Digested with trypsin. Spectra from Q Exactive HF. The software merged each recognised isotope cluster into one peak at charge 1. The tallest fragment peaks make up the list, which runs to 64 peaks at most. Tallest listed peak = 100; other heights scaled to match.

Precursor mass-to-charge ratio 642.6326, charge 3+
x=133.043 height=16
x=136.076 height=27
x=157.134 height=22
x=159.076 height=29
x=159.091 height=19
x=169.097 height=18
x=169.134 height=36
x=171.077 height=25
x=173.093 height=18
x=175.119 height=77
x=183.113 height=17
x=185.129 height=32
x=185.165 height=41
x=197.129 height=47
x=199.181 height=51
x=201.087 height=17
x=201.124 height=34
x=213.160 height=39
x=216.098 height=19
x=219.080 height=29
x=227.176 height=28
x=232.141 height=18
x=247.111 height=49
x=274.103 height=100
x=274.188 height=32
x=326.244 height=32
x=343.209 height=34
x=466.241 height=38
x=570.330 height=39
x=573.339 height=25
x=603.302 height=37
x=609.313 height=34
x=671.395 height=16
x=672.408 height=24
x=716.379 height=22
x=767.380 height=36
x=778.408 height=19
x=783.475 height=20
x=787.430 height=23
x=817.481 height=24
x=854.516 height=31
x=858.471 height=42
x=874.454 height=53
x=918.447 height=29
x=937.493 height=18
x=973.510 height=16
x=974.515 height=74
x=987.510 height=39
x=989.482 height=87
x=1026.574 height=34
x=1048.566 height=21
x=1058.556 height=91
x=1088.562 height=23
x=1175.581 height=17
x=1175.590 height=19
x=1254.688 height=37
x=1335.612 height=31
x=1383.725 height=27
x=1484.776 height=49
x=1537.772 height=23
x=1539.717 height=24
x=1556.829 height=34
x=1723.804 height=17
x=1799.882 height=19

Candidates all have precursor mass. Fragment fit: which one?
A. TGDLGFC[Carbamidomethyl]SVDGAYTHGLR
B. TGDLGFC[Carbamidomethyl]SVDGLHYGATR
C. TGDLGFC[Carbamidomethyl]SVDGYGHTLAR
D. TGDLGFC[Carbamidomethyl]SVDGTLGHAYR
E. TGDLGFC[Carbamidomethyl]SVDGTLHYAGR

E
How many b and y ions match? 9 for A, 9 for B, 9 for C, 11 for D and 13 for E.

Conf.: very high
Peak labels: y1 (175.119), y2 (232.141), y4 (466.241), y5 (603.302), y6 (716.379), y8 (874.454), y9 (989.482), y10 (1088.562), y11 (1175.581), y12 (1335.612), y14 (1539.717), b2 (159.076), b3 (274.103), Imm-C(cam) (133.043), Imm-Y (136.076)